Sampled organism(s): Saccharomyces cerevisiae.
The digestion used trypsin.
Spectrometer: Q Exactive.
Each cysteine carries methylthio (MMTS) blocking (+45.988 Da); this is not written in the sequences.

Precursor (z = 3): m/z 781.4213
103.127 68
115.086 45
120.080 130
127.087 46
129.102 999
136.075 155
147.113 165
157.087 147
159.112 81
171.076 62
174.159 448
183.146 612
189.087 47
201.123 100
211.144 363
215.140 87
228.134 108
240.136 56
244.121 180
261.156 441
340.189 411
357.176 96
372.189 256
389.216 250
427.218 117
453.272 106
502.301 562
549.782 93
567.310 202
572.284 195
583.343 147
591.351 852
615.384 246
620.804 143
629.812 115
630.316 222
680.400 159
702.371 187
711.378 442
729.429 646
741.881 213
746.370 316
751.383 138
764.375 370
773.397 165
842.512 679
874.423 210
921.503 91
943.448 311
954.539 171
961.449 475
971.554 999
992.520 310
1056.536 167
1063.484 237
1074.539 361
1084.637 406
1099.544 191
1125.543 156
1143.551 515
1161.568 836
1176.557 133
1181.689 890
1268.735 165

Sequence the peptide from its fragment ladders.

Neutral mass 2341.242 Da (precursor m/z 781.4213, 3+).

y series, C-terminal residue first, counted from water plus a proton (19.018):
y1 147.113: +128.095 = K
y2 261.156: +114.043 = N
y3 389.216: +128.060 = Q
y4 502.301: +113.085 = L/I
y5 615.384: +113.083 = L/I
y6 729.429: +114.045 = N
y7 842.512: +113.083 = L/I
y8 971.554: +129.042 = E
y9 1084.637: +113.083 = L/I
y10 1181.689: +97.052 = P
y11 1268.735: +87.046 = S
Gap between the last y ion and the whole peptide (MH+): 1073.51 = an unresolved gap

We read the b series from the N-terminus, starting from a proton (1.007):
b? 874.423: +873.416 = an unresolved gap
b? 961.449: +87.026 = S
b? 1074.539: +113.090 = L/I
b? 1161.568: +87.029 = S

These steps get as far as <gap 873.416>SLSPLELNLLQNK, leaving the gaps open. L = Leu or Ile.

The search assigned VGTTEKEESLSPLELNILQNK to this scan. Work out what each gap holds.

873.416 Da is VGTTEKEE, whose residues add up to 873.408.
Its calculated mass is 2341.238 Da, and the precursor gives 2341.242.

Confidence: very high
Identified fragments:
129.102 → a2
147.113 → y1
201.123 → int. SL
211.144 → int. PL
228.134 → int. LN
240.136 → b3-H2O
261.156 → y2
340.189 → int. PLE
357.176 → int. ELN
372.189 → y3-NH3
389.216 → y3
427.218 → int. SPLE
453.272 → int. PLEL
502.301 → y4
572.284 → b11-H2O²⁺
591.351 → y10²⁺
615.384 → y5
620.804 → b12-H2O²⁺
629.812 → b12²⁺
680.400 → int. PLELNI
729.429 → y6
741.881 → b14-H2O²⁺
842.512 → y7
874.423 → b8
943.448 → b9-H2O
954.539 → y8-NH3
961.449 → b9
971.554 → y8
1056.536 → b10-H2O
1074.539 → b10
1084.637 → y9
1143.551 → b11-H2O
1161.568 → b11
1181.689 → y10
1268.735 → y11